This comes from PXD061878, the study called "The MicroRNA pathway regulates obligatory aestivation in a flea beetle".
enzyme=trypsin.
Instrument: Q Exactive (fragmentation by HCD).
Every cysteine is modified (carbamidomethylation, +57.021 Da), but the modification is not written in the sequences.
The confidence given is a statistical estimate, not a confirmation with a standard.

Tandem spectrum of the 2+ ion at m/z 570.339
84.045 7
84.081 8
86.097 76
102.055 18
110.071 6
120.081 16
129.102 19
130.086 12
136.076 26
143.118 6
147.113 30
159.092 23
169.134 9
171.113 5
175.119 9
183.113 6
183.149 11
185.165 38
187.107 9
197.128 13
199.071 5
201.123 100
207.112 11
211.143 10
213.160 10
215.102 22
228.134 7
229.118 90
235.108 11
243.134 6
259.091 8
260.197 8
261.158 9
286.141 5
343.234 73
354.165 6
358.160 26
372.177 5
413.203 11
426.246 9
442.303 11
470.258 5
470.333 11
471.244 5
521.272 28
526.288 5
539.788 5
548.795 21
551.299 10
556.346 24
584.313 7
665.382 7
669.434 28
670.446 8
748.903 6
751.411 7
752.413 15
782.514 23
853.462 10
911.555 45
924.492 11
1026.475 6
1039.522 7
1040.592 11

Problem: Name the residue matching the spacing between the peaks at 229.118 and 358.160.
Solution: Gap of 129.042 observed, consistent with residue mass 129.043 for glutamate (E).

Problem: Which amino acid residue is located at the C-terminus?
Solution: K = lysine.

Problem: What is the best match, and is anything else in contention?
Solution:
- VEELLNVPVK | high, 99%

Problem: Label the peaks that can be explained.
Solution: 147.113: y1, 343.234: y3, 442.303: y4, 556.346: y5, 669.434: y6, 782.514: y7, 911.555: y8, 1040.592: y9, 229.118: b2, 358.160: b3, 471.244: b4, 129.102: y1-H2O, 130.086: y1-NH3, 201.123: a2, 169.134: internal-VP-CO, 197.128: internal-VP, 228.134: internal-LN, 243.134: internal-EL, 259.091: internal-EE, 354.165: internal-EEL-H2O, 372.177: internal-EEL, 470.258: internal-ELLN, 84.045: E-H2O immonium, 84.081: K-NH3 immonium, 86.097: L/I immonium, 102.055: E immonium